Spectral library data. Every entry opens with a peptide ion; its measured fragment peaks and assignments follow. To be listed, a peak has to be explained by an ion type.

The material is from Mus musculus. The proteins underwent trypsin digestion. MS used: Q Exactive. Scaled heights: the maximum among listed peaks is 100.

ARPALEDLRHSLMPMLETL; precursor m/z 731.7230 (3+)
211.119[3] b2-NH3
233.149[3] y2
615.325[6] b11-NH3++
623.837[9] b11++
638.362[3] b6
671.869[7] b12-NH3++
680.379[30] b12++
703.373[3] y6
737.392[11] b13-NH3++
745.899[100] b13++
753.390[39] b7
785.919[5] b14-NH3++
794.427[12] b14++
851.437[6] b15-NH3++
859.945[95] b15++
907.979[4] b16-NH3++
916.488[32] b16++
972.499[4] b17-NH3++
981.008[56] b17++
1005.554[9] b9-NH3
1022.534[11] b18-H2O++
1473.762[8] b13-NH3
How sure: 0.99

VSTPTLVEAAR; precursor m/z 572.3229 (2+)
169.097[2] b2-H2O
171.113[2] int(TP-CO)
175.119[1] y1
181.097[1] int(TP-H2O)
197.129[1] int(TL-H2O)
199.108[3] int(TP)
215.140[1] int(TL)
270.146[3] b3-H2O
294.181[2] int(PTL-H2O)
312.190[1] int(PTL)
317.193[4] y3
428.748[12] y8++
446.237[21] y4
470.265[12] y9-H2O++
545.304[48] y5
658.387[50] y6
759.435[55] y7
856.491[100] y8
957.531[6] y9
How sure: 0.99